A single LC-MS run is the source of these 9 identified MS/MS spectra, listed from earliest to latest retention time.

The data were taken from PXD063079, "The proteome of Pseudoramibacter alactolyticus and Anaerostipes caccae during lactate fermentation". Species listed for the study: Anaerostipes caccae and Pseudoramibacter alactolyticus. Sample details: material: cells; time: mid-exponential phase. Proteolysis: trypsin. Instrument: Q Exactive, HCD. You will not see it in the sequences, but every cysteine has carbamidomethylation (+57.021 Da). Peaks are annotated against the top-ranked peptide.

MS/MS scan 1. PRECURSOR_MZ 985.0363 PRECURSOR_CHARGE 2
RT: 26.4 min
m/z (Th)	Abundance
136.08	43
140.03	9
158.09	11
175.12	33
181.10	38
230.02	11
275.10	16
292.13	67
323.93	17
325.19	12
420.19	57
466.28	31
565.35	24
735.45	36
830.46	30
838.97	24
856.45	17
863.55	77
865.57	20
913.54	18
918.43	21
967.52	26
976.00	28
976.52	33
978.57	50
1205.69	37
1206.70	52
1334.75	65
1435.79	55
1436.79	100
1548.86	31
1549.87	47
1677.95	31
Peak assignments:
* 175.12 = y1 +R
* 466.28 = y3 +YK
* 565.35 = y4 +V
* 735.45 = y6 +GI
* 863.55 = y7 +K
* 978.57 = y8 +D
* 1205.69 = y10 +NI
* 1334.75 = y11 +E
* 1435.79 = y12 +T
* 1548.86 = y13 +L
* 838.97 = y14++ +Q
* 292.13 = b2 +YQ
* 420.19 = b3 +Q
* 158.09 = y1-NH3
* 830.46 = y14-NH3++
* 275.10 = b2-NH3
* 976.00 = prec-NH3++
* 136.08 = imm(Y)
* 1206.70 = y10 13C
* 1436.79 = y12 13C
* 1549.87 = y13 13C
Likeliest peptide: YQQLTENIDKGIVYKR picked at isotope +1
Est. probability: 0.99
Alternatives: none close
Modified residues: none | Measured neutral mass: 1968.058 Da (M+1 peak)

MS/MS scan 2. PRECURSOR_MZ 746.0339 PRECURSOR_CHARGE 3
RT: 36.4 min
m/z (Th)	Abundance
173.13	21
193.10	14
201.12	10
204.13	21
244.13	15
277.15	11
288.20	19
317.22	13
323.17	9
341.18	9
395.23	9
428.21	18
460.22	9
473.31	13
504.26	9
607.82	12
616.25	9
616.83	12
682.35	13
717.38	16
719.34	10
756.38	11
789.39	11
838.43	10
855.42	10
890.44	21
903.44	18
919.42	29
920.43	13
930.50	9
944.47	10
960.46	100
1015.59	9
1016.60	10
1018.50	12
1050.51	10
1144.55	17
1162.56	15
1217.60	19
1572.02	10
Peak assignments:
* 204.13 = y2 +GK
* 317.22 = y3 +I
* 473.31 = y5 +GV
* 717.38 = y7 +ED
* 903.44 = y9 +GE
* 960.46 = y10 +G
* 1217.60 = y13 +GSI
* 719.34 = b7
* 919.42 = b9 +AE
* 460.22 = b9++
* 1018.50 = b10 +V
* 1162.56 = b12 +GS
* 855.42 = b9-CH4SO
* 1144.55 = b12-H2O
* 173.13 = internal SI-CO
* 201.12 = internal SI
* 244.13 = internal VGS
Likeliest peptide: GKGM[Oxidation]SIEAEVGSIGGEEDGVIGK picked at isotope +1
Est. probability: 0.90
Alternatives: none close
Modified residues: oxidation on M4 | Measured neutral mass: 2235.080 Da (M+1 peak)

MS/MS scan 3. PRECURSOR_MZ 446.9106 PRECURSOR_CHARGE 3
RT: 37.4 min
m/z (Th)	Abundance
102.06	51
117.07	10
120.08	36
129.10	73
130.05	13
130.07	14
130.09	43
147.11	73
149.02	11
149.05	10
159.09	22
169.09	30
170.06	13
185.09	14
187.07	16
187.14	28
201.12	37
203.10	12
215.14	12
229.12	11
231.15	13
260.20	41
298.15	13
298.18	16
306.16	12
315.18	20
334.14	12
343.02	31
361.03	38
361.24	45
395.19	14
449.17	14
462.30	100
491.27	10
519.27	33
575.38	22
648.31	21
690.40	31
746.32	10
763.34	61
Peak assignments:
* 147.11 = y1 +K
* 260.20 = y2 +I
* 361.24 = y3 +T
* 462.30 = y4 +T
* 575.38 = y5 +L
* 690.40 = y6 +D
* 315.18 = b2 +KW
* 519.27 = b4 +FG
* 648.31 = b5 +E
* 763.34 = b6 +D
* 129.10 = y1-H2O
* 130.09 = y1-NH3
* 298.15 = b2-NH3
* 746.32 = b6-NH3
* 491.27 = a4
* 185.09 = internal TT-H2O
* 187.07 = internal GE
* 187.14 = internal LT-CO
* 201.12 = internal DL-CO
* 203.10 = internal TT
* 215.14 = internal LT
* 229.12 = internal DL
* 449.17 = internal FGED
* 102.06 = imm(E)
* 120.08 = imm(F)
* 159.09 = imm(W)
Likeliest peptide: KWFGEDLTTIK picked at isotope +1
Est. probability: 0.99
Alternatives: none close
Modified residues: none | Measured neutral mass: 1337.710 Da (M+1 peak)

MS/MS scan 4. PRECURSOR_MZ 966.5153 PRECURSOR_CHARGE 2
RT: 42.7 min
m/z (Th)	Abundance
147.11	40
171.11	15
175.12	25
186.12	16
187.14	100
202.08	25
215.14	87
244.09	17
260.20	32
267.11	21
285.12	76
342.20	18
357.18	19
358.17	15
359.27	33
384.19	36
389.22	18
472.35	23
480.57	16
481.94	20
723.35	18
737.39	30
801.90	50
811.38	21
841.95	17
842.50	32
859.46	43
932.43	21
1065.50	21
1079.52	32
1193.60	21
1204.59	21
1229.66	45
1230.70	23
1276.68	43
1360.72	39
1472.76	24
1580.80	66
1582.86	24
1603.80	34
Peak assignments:
* 147.11 = y1 +K
* 260.20 = y2 +L
* 359.27 = y3 +V
* 472.35 = y4 +L
* 1229.66 = y10
* 1360.72 = y11 +M
* 1603.80 = y13 +DQ
* 215.14 = b2 +TL
* 187.14 = a2
* 342.20 = internal LID
* 357.18 = internal IDQ
Likeliest peptide: TLIDQMNEEQKELVLK picked at isotope +1
Est. probability: 0.99
Alternatives: none close
Modified residues: none | Measured neutral mass: 1931.016 Da (M+1 peak)

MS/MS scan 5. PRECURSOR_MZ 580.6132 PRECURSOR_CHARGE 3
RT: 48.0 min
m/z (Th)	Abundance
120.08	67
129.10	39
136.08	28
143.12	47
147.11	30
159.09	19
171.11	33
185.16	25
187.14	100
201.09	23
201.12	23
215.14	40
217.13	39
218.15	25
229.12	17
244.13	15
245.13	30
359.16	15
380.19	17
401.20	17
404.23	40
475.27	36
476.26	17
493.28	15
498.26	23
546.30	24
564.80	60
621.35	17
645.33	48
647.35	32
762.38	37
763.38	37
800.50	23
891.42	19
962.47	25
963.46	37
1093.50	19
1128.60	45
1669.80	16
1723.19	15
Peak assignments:
* 147.11 = y1 +K
* 218.15 = y2 +A
* 404.23 = y3 +W
* 475.27 = y4 +A
* 546.30 = y5 +A
* 647.35 = y6 +T
* 762.38 = y7 +D
* 891.42 = y8 +E
* 1093.50 = y10 +MA
* 215.14 = b2 +TL
* 401.20 = b4 +AD
* 498.26 = b5 +P
* 645.33 = b6 +F
* 129.10 = y1-H2O
* 201.12 = y2-NH3
* 187.14 = a2
* 201.09 = internal AE
* 217.13 = internal PF-CO
* 244.13 = internal TAA
* 245.13 = internal PF
* 359.16 = internal DTAA
* 120.08 = imm(F)
* 159.09 = imm(W)
* 763.38 = y7 13C
Likeliest peptide: TLADPFMAEDTAAWAK picked at isotope +2
Est. probability: 0.99
Alternatives: none close
Modified residues: none | Measured neutral mass: 1738.818 Da (M+2 peak)

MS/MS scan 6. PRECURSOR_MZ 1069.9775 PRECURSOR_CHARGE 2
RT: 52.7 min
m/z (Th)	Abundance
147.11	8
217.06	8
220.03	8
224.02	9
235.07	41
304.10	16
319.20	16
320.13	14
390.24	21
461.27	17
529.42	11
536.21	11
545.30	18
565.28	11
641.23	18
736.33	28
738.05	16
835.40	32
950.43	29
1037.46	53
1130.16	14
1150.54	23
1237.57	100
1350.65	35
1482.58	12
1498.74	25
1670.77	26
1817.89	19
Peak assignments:
* 147.11 = y1 +K
* 319.20 = y3 +TA
* 390.24 = y4 +A
* 461.27 = y5 +A
* 736.33 = y7 +CD
* 835.40 = y8 +V
* 950.43 = y9 +D
* 1037.46 = y10 +S
* 1150.54 = y11 +L
* 1237.57 = y12 +S
* 1350.65 = y13 +I
* 235.07 = b2 +M[Oxidation]S
* 641.23 = b6
* 217.06 = b2-H2O
* 304.10 = b3-H2O
* 320.13 = internal FGD
Likeliest peptide: M[Oxidation]SSFGDFISLSDVCDAATAK picked at isotope +1
Est. probability: 0.99
Alternatives: none close
Modified residues: oxidation on M1 | Measured neutral mass: 2137.940 Da (M+1 peak)

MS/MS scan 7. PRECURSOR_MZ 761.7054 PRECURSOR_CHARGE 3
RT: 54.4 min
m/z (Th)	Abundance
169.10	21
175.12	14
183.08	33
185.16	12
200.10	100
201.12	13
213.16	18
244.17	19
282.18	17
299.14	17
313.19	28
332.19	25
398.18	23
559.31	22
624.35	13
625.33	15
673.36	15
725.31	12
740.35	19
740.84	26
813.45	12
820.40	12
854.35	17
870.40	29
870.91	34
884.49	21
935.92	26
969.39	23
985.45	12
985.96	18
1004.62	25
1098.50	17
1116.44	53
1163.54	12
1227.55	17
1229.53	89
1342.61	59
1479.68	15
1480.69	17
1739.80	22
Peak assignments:
* 175.12 = y1 +R
* 725.31 = y5
* 854.35 = y6 +E
* 969.39 = y7 +D
* 1116.44 = y8 +F
* 1229.53 = y9 +L
* 1342.61 = y10 +I
* 1479.68 = y11 +H
* 740.35 = y11++
* 1739.80 = y13 +PY
* 870.40 = y13++
* 935.92 = y14++ +M
* 985.45 = y15++ +V
* 200.10 = b2 +AQ
* 313.19 = b3 +I
* 183.08 = b2-NH3
* 185.16 = internal IV-CO
* 213.16 = internal IV
* 398.18 = internal PYH
* 624.35 = internal PYHIL
* 740.84 = y11++ 13C
* 870.91 = y13++ 13C
* 985.96 = y15++ 13C
* 1480.69 = y11 13C
Likeliest peptide: AQIVMPYHILFDEYEEER picked at isotope +1
Est. probability: 0.99
Alternatives: none close
Modified residues: none | Measured neutral mass: 2282.094 Da (M+1 peak)

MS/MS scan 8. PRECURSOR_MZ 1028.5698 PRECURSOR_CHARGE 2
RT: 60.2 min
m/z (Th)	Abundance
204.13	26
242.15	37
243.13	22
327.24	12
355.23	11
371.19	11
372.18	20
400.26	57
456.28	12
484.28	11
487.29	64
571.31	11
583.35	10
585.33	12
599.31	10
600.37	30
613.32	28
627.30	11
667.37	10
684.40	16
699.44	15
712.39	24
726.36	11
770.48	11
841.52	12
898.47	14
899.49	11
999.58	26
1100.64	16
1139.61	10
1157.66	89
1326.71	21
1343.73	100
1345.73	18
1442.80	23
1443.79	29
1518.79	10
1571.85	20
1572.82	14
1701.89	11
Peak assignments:
* 204.13 = y2 +GK
* 400.26 = y4 +PV
* 487.29 = y5 +S
* 600.37 = y6 +I
* 699.44 = y7 +V
* 770.48 = y8 +A
* 841.52 = y9 +A
* 999.58 = y11 +GT
* 1100.64 = y12 +T
* 1157.66 = y13 +G
* 1343.73 = y14 +W
* 1442.80 = y15 +V
* 1571.85 = y16 +E
* 242.15 = b3 +AGI
* 355.23 = b4 +L
* 484.28 = b5 +E
* 613.32 = b6 +E
* 712.39 = b7 +V
* 898.47 = b8 +W
* 583.35 = y6-NH3
* 1326.71 = y14-NH3
* 327.24 = a4
* 456.28 = a5
* 585.33 = a6
* 243.13 = internal LE
* 372.18 = internal LEE
* 1443.79 = y15 13C
Likeliest peptide: AGILEEVWGTGTAAVISPVGK picked at isotope +1
Est. probability: 0.99
Alternatives: none close
Modified residues: none | Measured neutral mass: 2055.125 Da (M+1 peak)

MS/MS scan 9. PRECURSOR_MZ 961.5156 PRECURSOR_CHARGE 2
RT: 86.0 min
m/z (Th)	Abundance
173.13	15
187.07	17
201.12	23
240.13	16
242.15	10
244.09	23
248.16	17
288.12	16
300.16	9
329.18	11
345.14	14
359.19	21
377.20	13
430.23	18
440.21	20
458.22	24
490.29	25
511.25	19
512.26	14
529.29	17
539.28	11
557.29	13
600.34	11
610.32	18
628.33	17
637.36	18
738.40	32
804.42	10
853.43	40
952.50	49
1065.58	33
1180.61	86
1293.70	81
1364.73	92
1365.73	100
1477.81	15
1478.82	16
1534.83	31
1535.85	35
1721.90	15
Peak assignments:
* 248.16 = y2 +TK
* 377.20 = y3 +E
* 490.29 = y4 +L
* 637.36 = y5 +F
* 738.40 = y6 +T
* 853.43 = y7 +D
* 952.50 = y8 +V
* 1065.58 = y9 +I
* 1180.61 = y10 +D
* 1293.70 = y11 +L
* 1364.73 = y12 +A
* 1477.81 = y13 +L
* 1534.83 = y14 +G
* 201.12 = b2 +VT
* 557.29 = b6
* 628.33 = b7 +A
* 359.19 = y3-H2O
* 240.13 = b3-H2O
* 539.28 = b6-H2O
* 610.32 = b7-H2O
* 173.13 = a2
* 600.34 = a7
* 187.07 = internal GE
* 242.15 = internal GLA
* 244.09 = internal GEG
* 288.12 = internal TGE
* 300.16 = internal EGL
* 345.14 = internal TGEG
* 1365.73 = y12 13C
* 1478.82 = y13 13C
* 1535.85 = y14 13C
Likeliest peptide: VTGEGLALDIVDTFLETK picked at isotope +1
Est. probability: 0.99
Alternatives: none close
Modified residues: none | Measured neutral mass: 1921.017 Da (M+1 peak)